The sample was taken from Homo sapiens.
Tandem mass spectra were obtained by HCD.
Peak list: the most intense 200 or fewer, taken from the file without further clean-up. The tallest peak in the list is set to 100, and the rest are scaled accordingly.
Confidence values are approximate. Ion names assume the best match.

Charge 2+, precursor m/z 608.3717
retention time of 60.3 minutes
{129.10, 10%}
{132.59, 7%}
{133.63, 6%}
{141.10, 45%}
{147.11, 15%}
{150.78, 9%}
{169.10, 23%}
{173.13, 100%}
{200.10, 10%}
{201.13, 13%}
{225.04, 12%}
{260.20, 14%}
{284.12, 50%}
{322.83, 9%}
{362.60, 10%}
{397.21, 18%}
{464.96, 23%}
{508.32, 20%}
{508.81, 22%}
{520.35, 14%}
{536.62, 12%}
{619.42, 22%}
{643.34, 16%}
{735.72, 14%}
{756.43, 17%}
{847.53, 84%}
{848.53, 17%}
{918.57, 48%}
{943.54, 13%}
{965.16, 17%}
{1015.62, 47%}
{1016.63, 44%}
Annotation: 147.11 -> y1 | 260.20 -> y2 | 520.35 -> y4 | 619.42 -> y5 | 847.53 -> y7 | 918.57 -> y8 | 1015.62 -> y9 | 508.32 -> y9 2+ | 201.13 -> b2 | 129.10 -> y1-H2O | 173.13 -> a2 | 141.10 -> int PA-CO | 169.10 -> int PA | 284.12 -> int PAD | 397.21 -> int IPAD | 508.81 -> y9 2+ isotope | 848.53 -> y7 isotope | 1016.63 -> y9 isotope
Best match: SIPADIVFIIK
How sure: very high, 99%
Next best: none found
Molecular formula: C59H98N12O15 | Monoisotopic mass: 1214.7275 Da | Mass error: +1.1 ppm | Explained intensity: 78% | Bond coverage: 7 of 10 | Protein: DnaJ homolog subfamily B member 4 (DNAJB4, Q9UDY4) | Protein positions: 226-236 | Precursor neutral mass: 1214.729 Da | Order taken from the database: S1-I2, D5-I6, F8-I9